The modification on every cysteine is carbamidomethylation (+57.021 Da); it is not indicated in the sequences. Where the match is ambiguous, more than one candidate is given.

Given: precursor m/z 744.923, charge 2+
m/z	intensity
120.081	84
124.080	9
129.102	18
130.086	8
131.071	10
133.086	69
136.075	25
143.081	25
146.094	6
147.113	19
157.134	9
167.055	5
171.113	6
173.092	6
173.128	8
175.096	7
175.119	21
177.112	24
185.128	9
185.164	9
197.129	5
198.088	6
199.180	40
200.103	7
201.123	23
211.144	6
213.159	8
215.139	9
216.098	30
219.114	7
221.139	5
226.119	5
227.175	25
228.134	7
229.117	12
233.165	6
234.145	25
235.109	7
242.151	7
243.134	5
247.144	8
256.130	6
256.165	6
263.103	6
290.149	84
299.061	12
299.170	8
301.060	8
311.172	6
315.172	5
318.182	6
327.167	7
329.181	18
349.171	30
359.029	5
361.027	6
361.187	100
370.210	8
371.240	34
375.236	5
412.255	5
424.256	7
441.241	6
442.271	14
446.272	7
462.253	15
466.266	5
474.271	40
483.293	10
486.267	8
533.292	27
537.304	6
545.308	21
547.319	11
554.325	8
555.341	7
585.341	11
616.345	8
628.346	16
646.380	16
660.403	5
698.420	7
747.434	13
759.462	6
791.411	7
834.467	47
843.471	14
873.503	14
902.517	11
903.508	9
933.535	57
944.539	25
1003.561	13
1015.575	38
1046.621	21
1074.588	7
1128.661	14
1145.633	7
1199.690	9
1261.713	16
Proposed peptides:
1) [+43.0058]-VFALAANLIAIDSK (confidence 0.90)
Mods: carbamylation on the N-terminus | Elemental formula: C68H113N17O20 | Explained intensity: 43% | Backbone bonds with an ion: 13 of 13 | Source protein: Complement C3 (C3, Q2UVX4) | Species: Bos taurus | Measured neutral mass: 1487.831 Da | Order taken from the database: none
Fragment annotation: F immonium 120.081 | y1-H2O 129.102 | y1-NH3 130.086 | b1 143.081 | y1 147.113 | y2 234.145 | internal ALA 256.165 | b2 290.149 | internal ANL 299.170 | y3 349.171 | b3 361.187 | internal LAAN 370.210 | internal ANLI 412.255 | a4 446.272 | y4 462.253 | b4 474.271 | y5 533.292 | b5 545.308 | b6 616.345 | y6 646.380 | y7 759.462 | b8 843.471 | y8 873.503 | y9 944.539 | y10 1015.575 | y11 1128.661 | y12 1199.690

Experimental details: Organism: Homo sapiens. Recorded for this sample: strain: SUM159; material: cancer cells; resistance: MZ1-resistant; extract: total proteome. Digestion of the proteins employed trypsin. MS/MS fragmentation: HCD.